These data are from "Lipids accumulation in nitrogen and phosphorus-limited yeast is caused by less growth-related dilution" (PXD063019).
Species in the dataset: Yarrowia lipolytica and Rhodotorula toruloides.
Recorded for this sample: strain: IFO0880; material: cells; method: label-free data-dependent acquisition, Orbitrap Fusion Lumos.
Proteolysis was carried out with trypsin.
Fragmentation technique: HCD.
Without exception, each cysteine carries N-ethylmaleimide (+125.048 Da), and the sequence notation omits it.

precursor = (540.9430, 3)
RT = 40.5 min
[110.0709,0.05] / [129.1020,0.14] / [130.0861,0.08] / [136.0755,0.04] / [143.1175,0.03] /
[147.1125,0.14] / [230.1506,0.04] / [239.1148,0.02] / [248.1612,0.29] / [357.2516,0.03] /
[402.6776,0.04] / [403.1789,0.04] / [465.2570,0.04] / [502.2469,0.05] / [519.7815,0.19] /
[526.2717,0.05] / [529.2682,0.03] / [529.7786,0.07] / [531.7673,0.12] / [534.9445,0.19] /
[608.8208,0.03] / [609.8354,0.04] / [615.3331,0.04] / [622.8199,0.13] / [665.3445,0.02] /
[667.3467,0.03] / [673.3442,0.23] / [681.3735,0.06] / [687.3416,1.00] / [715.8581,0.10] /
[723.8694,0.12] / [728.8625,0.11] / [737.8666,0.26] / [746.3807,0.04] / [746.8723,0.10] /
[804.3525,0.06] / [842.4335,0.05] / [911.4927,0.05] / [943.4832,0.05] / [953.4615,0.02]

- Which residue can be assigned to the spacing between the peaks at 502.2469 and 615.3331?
  Gap: 113.0862 | Match: leucine or isoleucine (L/I) | Residue mass: 113.0841

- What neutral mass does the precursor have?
  M = (m/z − 1.00728) × 3 = 1619.807 Da.

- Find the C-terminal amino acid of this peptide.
  Residue: lysine (K).

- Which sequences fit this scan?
  MRDVLTGREWETK
Confidence in the match: confident, 99%
Also possible: none

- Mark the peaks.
  129.10 y1-H2O
130.09 y1-NH3
147.11 y1
230.15 y2-H2O
248.16 y2
403.18 b3
465.26 b8 2+
502.25 b4
529.78 b9 2+
534.94 precursor-H2O 3+
609.84 y10 2+
615.33 b5
622.82 b10 2+
667.35 y11 2+
687.34 b11 2+
728.86 b12-H2O 2+
737.87 b12 2+
911.49 b8-H2O